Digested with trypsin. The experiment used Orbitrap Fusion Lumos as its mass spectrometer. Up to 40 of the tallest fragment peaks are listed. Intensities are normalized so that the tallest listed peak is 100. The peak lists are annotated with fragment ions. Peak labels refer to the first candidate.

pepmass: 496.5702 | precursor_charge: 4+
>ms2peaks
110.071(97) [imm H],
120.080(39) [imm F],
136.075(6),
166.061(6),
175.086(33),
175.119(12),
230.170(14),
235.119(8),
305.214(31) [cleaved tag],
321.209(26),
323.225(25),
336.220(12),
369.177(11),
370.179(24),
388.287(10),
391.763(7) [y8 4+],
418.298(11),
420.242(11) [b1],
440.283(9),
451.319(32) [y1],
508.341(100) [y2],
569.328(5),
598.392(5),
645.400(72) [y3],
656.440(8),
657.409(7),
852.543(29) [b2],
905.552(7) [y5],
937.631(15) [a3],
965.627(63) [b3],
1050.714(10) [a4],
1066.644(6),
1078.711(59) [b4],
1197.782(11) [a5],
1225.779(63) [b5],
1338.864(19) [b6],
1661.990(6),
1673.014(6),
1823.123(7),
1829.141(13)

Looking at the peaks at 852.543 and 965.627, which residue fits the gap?
Gap: 113.084 | Match: leucine or isoleucine (L/I) | Residue mass: 113.084

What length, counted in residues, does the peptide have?
Peptide length = 9 residues.

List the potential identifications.
[+304.2071]-DK[+304.2071]IIFLHGK[+304.2071]
Confidence: 0.99